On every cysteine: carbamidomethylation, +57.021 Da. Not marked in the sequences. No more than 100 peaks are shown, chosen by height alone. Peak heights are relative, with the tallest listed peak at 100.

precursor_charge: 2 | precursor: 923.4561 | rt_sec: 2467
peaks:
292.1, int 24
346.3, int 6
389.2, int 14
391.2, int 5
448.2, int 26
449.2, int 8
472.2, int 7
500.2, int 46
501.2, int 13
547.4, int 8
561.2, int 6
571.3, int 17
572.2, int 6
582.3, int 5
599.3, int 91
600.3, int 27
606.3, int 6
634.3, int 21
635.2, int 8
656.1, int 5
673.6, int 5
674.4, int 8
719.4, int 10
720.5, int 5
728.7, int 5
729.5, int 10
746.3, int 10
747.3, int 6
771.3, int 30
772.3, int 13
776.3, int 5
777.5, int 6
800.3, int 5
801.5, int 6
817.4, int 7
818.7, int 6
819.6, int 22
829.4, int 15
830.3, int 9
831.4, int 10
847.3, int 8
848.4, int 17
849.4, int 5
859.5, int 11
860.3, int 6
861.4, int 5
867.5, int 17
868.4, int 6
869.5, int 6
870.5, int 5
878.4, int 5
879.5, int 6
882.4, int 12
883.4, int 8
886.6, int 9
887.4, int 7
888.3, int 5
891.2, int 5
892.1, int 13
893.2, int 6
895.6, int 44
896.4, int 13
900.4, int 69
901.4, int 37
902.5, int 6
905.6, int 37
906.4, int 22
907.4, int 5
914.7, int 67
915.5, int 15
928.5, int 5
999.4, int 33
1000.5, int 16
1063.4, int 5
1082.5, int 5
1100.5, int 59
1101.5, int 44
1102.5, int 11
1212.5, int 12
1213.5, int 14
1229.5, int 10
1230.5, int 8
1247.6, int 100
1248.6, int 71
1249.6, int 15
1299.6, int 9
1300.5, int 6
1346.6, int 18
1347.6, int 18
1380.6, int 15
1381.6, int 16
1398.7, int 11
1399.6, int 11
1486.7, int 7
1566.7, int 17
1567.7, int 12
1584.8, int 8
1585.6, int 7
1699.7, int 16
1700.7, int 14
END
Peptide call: [Gln->pyro-Glu]-QPYQVFTVEHSVSVDK
Probability: 99%
Lower-ranked matches: none in contention
Molecular formula: C84H124N20O27 | Theoretical neutral mass: 1844.8945 Da | Share of listed intensity explained: 68% | Backbone bonds with an ion: 12 of 15 | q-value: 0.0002 | Measured neutral mass: 1844.898 Da
Peak labels: 448.2 (y4), 449.2 (y4 iso1), 472.2 (a4), 500.2 (b4), 501.2 (b4 iso1), 547.4 (y5), 571.3 (a5), 582.3 (b5-NH3), 599.3 (b5), 600.3 (b5 iso1), 634.3 (y6), 635.2 (y6 iso1), 746.3 (b6), 747.3 (b6 iso1), 771.3 (y7), 772.3 (y7 iso1), 819.6 (y14^2), 829.4 (b7-H2O), 847.3 (b7), 882.4 (y8-H2O), 900.4 (y8), 901.4 (y8 iso1), 914.7 (precursor-H2O^2), 928.5 (b8-H2O), 999.4 (y9), 1000.5 (y9 iso1), 1082.5 (y10-H2O), 1100.5 (y10), 1101.5 (y10 iso1), 1212.5 (b10), 1229.5 (y11-H2O), 1247.6 (y11), 1248.6 (y11 iso1), 1299.6 (b11), 1300.5 (b11 iso1), 1346.6 (y12), 1347.6 (y12 iso1), 1380.6 (b12-H2O), 1381.6 (b12-NH3), 1398.7 (b12), 1399.6 (b12 iso1), 1566.7 (b14-H2O), 1584.8 (b14), 1585.6 (b14 iso1), 1699.7 (b15), 1700.7 (b15 iso1)

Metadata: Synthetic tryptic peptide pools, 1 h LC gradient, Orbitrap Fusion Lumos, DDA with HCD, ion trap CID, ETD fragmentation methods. The spectra were recorded with CID fragmentation. Low-resolution MS/MS; allow 0.5 m/z on fragment masses. No biological sample was used; the peptides were synthesised.